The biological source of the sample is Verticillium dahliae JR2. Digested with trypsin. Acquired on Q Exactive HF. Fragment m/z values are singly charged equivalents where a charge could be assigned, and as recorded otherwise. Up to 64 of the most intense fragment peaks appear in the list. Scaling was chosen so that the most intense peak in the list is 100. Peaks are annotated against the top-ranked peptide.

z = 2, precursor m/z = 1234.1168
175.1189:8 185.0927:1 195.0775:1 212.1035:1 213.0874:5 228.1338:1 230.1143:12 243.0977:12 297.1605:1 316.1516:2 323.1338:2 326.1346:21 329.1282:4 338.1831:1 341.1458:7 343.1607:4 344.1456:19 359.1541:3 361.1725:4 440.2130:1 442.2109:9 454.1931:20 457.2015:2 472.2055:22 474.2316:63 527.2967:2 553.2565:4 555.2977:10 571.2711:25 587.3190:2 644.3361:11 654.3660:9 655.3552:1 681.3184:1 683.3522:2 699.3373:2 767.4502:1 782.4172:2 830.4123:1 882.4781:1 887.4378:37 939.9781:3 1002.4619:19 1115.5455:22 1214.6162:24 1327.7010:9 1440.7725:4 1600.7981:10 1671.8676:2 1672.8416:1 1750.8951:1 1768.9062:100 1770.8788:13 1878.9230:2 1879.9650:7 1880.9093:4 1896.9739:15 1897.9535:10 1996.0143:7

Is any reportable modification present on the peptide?
Yes. On the peptide: acetylation on the N-terminus and carbamidomethylation on C9.

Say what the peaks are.
y1 175.1189 | y4 474.2316 | y5 587.3190 | y6 644.3361 | y7 830.4123 | y8 887.4378 | y9 1002.4619 | y10 1115.5455 | y11 1214.6162 | y12 1327.7010 | y13 1440.7725 | y14 1600.7981 | y15 1671.8676 | y16 1768.9062 | y17 1896.9739 | y18 1996.0143 | b2 243.0977 | b3 344.1456 | b4 472.2055 | b5 571.2711 | b6 699.3373 | b17 1880.9093 | y4-NH3 457.2015 | y12-H2O^2+ 655.3552 | y16-H2O 1750.8951 | y17-H2O^2+ 939.9781 | b3-H2O 326.1346 | b4-H2O 454.1931 | b5-H2O 553.2565 | b6-H2O 681.3184 | a3 316.1516 | internal PS 185.0927 | internal TQ-H2O 212.1035 | internal QV 228.1338 | internal TQ 230.1143 | internal PAC[+57.0215] 329.1282 | internal ETQ-H2O 341.1458 | internal ETQ 359.1541 | internal PAC[+57.0215]L 442.2109 | internal PAC[+57.0215]LI 555.2977 | internal PAC[+57.0215]LIV 654.3660

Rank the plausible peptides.
- [+42.0106]-AETQVQPAC[+57.0215]LIVIDGWGIPSDR: 0.99

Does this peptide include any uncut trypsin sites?
The peptide contains none.

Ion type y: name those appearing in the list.
y1, y4, y5, y6, y7, y8, y9, y10, y11, y12, y13, y14, y15, y16, y17 and y18.

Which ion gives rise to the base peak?
m/z: 1768.9062 | Ion: y16 | Description: the last 16 residues (PACLIVIDGWGIPSDR), charge 1+